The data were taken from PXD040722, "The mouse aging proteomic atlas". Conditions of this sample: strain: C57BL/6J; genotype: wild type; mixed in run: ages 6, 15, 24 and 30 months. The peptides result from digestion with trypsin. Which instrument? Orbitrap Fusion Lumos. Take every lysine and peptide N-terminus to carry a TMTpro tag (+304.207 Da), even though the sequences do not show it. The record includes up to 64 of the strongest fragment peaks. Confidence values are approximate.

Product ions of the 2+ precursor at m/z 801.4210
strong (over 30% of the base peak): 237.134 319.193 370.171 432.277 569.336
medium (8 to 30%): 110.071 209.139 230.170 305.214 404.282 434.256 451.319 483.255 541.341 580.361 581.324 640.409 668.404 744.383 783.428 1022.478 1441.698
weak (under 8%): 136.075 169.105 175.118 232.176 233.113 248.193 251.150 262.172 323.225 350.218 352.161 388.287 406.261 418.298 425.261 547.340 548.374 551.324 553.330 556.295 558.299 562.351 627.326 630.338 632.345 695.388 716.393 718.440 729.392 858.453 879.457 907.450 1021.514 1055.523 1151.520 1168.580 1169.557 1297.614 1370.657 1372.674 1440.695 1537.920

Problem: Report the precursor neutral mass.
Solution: 1600.827 Da = 2 × (m/z − 1.00728).

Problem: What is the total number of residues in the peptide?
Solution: The peptide is 7 residues long.

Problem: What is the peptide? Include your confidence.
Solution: EFYYDEK
Probability correct: 0.99

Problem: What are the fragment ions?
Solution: 136.08 [imm(Y)] | 305.21 [intact tag] | 406.26 [a1] | 434.26 [b1] | 451.32 [y1] | 553.33 [a2] | 562.35 [y2-H2O] | 580.36 [y2] | 581.32 [b2] | 695.39 [y3] | 716.39 [a3] | 744.38 [b3] | 858.45 [y4] | 879.46 [a4] | 907.45 [b4] | 1021.51 [y5] | 1022.48 [b5] | 1151.52 [b6] | 1168.58 [y6]

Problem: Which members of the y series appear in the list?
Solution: y1, y2, y3, y4, y5 and y6.

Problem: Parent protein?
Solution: V-type proton ATPase subunit C 2 (Atp6v1c2, Q99L60), residues 249 to 255.

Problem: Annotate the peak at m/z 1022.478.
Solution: You are looking at b5 at m/z 1022.478, which corresponds to the first 5 residues (EFYYD), charge 1+.

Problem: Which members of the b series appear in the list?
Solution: b1, b2, b3, b4, b5 and b6.